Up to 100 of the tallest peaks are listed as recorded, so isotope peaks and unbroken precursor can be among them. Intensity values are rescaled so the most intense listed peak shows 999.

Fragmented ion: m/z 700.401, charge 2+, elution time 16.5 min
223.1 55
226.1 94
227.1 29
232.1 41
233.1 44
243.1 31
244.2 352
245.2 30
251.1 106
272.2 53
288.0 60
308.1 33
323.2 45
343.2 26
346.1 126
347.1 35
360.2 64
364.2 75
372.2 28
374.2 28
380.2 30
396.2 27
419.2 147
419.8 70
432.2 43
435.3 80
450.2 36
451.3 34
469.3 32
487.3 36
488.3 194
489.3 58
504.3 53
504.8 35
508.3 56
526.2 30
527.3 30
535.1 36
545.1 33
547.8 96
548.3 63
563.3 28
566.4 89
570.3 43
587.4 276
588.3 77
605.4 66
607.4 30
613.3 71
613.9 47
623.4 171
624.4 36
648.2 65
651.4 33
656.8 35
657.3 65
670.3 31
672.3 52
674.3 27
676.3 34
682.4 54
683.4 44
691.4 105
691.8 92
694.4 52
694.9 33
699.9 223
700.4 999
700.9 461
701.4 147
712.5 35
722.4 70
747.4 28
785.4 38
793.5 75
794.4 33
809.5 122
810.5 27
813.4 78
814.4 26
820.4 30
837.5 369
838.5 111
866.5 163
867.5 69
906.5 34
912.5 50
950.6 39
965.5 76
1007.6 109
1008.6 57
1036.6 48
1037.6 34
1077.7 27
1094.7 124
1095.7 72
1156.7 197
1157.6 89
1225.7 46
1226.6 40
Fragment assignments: 244.2 (y2); 1156.7 (b11); 866.5 (y8); 346.1 (b3-H2O); 809.5 (y7); 251.1 (b2); 691.4 (parent-H2O^2); 226.1 (y2-H2O); 1157.6 (b11 iso1); 435.3 (b4); 965.5 (y9); 364.2 (b3); 867.5 (y8 iso1); 223.1 (a2); 1036.6 (y10); 233.1 (b2-H2O); 785.4 (b8); 487.3 (y4); 712.5 (y6); 1037.6 (y10 iso1); 469.3 (y4-H2O); 563.3 (a6); 810.5 (y7 iso1); 396.2 (y7-H2O^2)
What it could be:
* YSLAVGPPKKDPK (confidence 0.99)
Explained intensity: 25%
Bond coverage: 9 of 12
From protein: Protein SPT2 homolog (SPTY2D1, Q68D10)
Precursor neutral mass: 1398.787 Da
Stretches of unproven order: Y1-S2, K10-D11, P12-K13

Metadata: The sample originates from Homo sapiens. Sample details: strain: HEK293A; material: cells; genotype: co-transfected NTD-RRP1B and CTD-PP1g split TurboID; treatment: biotin labeling; time: 4 h biotin labeling; extract: streptavidin affinity purification, on-bead digestion. Peptides were generated by digestion with trypsin. Mass spectrometer LTQ Orbitrap, fragmentation HCD. Low-resolution MS/MS; allow 0.5 m/z on fragment masses.